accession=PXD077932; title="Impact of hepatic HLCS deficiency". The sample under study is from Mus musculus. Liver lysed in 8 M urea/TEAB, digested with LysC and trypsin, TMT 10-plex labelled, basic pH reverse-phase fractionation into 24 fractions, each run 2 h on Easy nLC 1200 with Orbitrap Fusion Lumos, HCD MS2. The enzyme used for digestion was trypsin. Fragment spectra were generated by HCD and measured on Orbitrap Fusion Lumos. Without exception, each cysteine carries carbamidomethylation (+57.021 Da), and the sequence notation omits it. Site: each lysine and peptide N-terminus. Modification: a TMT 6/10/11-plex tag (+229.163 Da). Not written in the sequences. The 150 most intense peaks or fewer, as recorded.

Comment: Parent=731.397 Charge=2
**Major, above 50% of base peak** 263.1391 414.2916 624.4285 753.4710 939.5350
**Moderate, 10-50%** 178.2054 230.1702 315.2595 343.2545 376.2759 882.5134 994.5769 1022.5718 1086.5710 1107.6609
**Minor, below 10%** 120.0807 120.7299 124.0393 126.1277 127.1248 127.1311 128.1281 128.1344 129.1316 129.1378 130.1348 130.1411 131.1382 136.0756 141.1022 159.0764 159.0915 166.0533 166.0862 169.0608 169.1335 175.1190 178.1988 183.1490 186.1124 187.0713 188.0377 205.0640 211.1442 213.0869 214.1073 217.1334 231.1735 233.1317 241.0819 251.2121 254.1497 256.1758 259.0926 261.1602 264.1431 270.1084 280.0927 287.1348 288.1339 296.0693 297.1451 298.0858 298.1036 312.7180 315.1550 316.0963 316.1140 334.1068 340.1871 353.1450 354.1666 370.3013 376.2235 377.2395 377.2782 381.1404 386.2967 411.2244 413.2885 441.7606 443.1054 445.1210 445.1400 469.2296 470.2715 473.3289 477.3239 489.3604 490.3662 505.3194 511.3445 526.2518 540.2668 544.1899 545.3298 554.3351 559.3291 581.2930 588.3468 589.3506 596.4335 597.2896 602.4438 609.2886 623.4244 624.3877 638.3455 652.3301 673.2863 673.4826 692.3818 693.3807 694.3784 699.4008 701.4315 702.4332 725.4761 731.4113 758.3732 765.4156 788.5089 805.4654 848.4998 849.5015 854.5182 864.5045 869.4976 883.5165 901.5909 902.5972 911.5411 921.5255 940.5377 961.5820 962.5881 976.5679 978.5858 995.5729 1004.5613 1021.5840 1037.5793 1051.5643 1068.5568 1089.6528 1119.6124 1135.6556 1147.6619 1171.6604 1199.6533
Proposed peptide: IAPLEEGM(ox)LPF, very high
PTMs: oxidation on M8
Elemental formula: C65[13C]4H109N12[15N]O19S
Calculated mass: 1460.7788 Da
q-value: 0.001
Species: Mus musculus
Precursor neutral mass: 1460.779 Da
Specificity: one end was not made by the enzyme
Order not shown by the fragments: none
Fragment ions:
263.1391  y2
939.5350  b7
753.4710  b5
414.2916  b2
624.4285  b4
1022.5718  b8-CH4SO
1086.5710  b8
882.5134  b6
343.2545  b1
230.1702  intact tag
315.2595  a1
596.4335  a4
725.4761  a5
259.0926  EE internal
129.1378  tag reporter
126.1277  tag reporter
120.0807  imm. F
128.1344  tag reporter
1135.6556  b9-CH4SO
921.5255  b7-H2O
854.5182  a6
511.3445  b3
316.1140  EEG internal
130.1348  tag reporter
1199.6533  b9
130.1411  tag reporter
128.1281  tag reporter
340.1871  PLE internal
386.2967  a2
211.1442  PL internal
1171.6604  a9
241.0819  EE-H2O internal
183.1490  PL-CO internal
376.2235  y3
127.1311  tag reporter
298.1036  EEG-H2O internal
166.0862  y1
131.1382  tag reporter
469.2296  PLEE internal
316.0963  EGM(ox)-H2O internal
187.0713  EG internal
205.0640  GM(ox) internal
169.0608  EG-H2O internal
864.5045  b6-H2O
334.1068  EGM(ox) internal
526.2518  PLEEG internal
673.2863  PLEEGM(ox) internal
127.1248  tag reporter
940.5377  b7 isotope
159.0764  EG-CO internal
883.5165  b6 isotope
129.1316  tag reporter
411.2244  APLE internal
264.1431  y2 isotope
911.5411  a7
1068.5568  b8-H2O
231.1735  intact tag isotope
699.4008  precursor-CH4SO^2